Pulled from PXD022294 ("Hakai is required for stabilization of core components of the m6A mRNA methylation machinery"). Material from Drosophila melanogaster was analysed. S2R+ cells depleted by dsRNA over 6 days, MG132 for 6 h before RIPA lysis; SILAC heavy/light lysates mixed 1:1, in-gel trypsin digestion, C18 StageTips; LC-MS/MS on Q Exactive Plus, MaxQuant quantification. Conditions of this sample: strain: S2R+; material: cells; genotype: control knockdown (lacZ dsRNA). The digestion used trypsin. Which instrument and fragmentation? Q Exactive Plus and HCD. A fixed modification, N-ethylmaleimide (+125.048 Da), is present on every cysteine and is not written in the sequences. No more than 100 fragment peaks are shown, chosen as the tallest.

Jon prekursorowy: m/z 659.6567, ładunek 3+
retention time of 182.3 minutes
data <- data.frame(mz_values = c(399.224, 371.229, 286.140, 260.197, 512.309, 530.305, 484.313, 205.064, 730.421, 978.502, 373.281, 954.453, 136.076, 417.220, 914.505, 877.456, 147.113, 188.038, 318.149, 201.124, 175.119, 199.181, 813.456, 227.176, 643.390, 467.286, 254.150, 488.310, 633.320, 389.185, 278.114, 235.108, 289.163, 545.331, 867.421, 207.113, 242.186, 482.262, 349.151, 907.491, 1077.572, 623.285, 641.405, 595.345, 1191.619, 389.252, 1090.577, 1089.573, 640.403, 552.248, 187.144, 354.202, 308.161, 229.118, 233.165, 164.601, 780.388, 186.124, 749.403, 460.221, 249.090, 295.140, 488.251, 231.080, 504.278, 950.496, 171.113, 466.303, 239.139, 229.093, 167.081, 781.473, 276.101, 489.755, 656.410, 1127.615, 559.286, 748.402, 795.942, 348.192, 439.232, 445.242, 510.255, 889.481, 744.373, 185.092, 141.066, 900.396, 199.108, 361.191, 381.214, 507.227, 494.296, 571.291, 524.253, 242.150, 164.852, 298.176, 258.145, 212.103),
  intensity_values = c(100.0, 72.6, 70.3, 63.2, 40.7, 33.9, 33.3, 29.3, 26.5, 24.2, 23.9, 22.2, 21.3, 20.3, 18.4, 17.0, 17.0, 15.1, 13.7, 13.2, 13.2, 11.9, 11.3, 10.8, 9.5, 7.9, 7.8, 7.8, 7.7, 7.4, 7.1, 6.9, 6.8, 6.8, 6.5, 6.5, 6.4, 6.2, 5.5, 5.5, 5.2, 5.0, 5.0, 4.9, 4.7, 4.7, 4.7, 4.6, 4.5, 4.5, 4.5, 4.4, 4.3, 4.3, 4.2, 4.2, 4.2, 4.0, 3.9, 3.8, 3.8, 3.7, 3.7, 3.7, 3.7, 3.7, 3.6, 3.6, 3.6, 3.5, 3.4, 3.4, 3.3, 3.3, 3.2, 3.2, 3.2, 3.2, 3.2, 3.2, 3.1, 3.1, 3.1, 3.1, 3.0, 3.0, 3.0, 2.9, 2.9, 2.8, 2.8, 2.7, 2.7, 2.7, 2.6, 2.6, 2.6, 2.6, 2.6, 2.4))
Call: GM(ox)LAYAYNVTM(ox)SLIQNR
P(correct): 0.99
Formula: C85H137N23O27S2; Calculated monoisotopic mass: 1975.9496 Da; Backbone bonds with an ion: 15 of 16; Source protein: 26S proteasome non-ATPase regulatory subunit 1 (Rpn2, Q9V3P6); Protein positions: 175-191; Organism: Drosophila melanogaster; Stretches of unproven order: G1-M2
Assignments: 175.119 is y1, 289.163 is y2, 417.220 is y3, 530.305 is y4, 643.390 is y5, 730.421 is y6, 877.456 is y7, 439.232 is y7++, 978.502 is y8, 489.755 is y8++, 1077.572 is y9, 1191.619 is y10, 205.064 is b2, 318.149 is b3, 389.185 is b4, 552.248 is b5, 623.285 is b6, 900.396 is b8, 813.456 is y7-CH4SO, 914.505 is y8-CH4SO, 1127.615 is y10-CH4SO, 141.066 is b2-CH4SO, 254.150 is b3-CH4SO, 488.251 is b5-CH4SO, 559.286 is b6-CH4SO, 361.191 is a4, 524.253 is a5, 348.192 is internal LAY, 349.151 is internal AYN, 136.076 is imm(Y)